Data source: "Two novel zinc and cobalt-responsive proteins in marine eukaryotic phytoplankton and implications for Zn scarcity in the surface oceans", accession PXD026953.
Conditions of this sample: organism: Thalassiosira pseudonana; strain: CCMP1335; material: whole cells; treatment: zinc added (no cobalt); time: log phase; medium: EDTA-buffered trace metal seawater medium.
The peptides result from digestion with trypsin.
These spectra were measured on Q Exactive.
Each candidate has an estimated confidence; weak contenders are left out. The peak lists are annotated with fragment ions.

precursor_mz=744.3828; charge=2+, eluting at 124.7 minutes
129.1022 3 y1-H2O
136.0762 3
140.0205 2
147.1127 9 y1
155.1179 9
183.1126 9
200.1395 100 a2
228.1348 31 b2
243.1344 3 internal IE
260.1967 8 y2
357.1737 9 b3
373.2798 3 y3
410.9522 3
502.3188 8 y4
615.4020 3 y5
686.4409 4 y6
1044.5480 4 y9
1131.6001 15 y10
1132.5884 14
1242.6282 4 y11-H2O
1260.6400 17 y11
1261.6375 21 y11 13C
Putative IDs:
- NIESNDEALEIIK | very high, 99%
Elemental formula: C63H106N16O25 | Matched intensity: 86% | Order not shown by the fragments: N1-I2, N5-E7